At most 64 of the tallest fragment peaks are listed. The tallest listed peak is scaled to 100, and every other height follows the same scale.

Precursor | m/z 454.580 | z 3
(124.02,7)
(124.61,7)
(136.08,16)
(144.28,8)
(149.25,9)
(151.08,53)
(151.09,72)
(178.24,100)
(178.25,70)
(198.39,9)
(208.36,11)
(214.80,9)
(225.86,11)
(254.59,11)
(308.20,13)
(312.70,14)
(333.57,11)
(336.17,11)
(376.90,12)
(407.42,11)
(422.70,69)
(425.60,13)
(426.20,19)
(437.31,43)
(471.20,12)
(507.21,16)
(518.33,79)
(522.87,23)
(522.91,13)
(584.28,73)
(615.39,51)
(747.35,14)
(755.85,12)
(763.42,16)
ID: KIYLPYLHEW 90%
Modified residues: none | Chemical formula: C69H96N14O15 | Monoisotopic mass: 1360.7180 Da | Explained intensity: 36% | Cleavages seen: 4 of 9 | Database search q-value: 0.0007 | Protein match: Tumor susceptibility gene 101 protein (TSG101, Q99816) | Location: 108-117 | Protein's organism: Homo sapiens | Precursor neutral mass: 1360.718 Da | Residues whose order the peaks leave open: K1-L4, H8-W10
Assigned peaks: 471.20 = y3; 584.28 = y4; 747.35 = y5; 422.70 = y6++; 518.33 = b4; 615.39 = b5; 308.20 = b5++; 136.08 = immonium Y

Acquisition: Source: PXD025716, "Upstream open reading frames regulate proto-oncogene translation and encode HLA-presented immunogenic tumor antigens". The sample was prepared from Homo sapiens. Recorded for this sample: material: CD34-enriched hematopoietic progenitor cells from mobilized blood; clinical group: benign (no hematological malignancy); extract: HLA class I peptides (W6/32 immunoaffinity); method: nano-LC-MS/MS, Orbitrap Fusion Lumos, CID, positive. No enzymatic digestion preceded the measurement of these peptides. Fragmentation was done with CID.